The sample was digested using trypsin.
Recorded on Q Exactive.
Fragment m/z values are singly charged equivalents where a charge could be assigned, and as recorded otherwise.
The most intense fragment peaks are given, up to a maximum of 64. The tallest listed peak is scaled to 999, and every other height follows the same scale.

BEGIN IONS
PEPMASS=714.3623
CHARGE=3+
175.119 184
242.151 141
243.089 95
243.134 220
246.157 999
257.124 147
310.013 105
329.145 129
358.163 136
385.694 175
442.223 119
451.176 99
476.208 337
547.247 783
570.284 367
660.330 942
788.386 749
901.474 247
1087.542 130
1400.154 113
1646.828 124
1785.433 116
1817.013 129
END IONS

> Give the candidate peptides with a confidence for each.
1. AEQQIIELEDALQLADDAR 99%

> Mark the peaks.
175.119 = y1, 242.151 = QI internal, 243.134 = IE internal, 246.157 = y2, 257.124 = QQ internal, 329.145 = b3, 358.163 = LED internal, 385.694 = y7-H2O^2, 476.208 = y4, 547.247 = y5, 570.284 = b5, 660.330 = y6, 788.386 = y7, 901.474 = y8, 1087.542 = y10

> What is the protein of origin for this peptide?
Non-muscle myosin heavy chain II (nmy-2, Q22869), residues 1552 to 1570.

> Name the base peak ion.
The ion y2 gives the peak at m/z 246.157; it corresponds to the last 2 residues (AR), charge 1+.

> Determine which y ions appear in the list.
y1, y2, y4, y5, y6, y7, y8 and y10.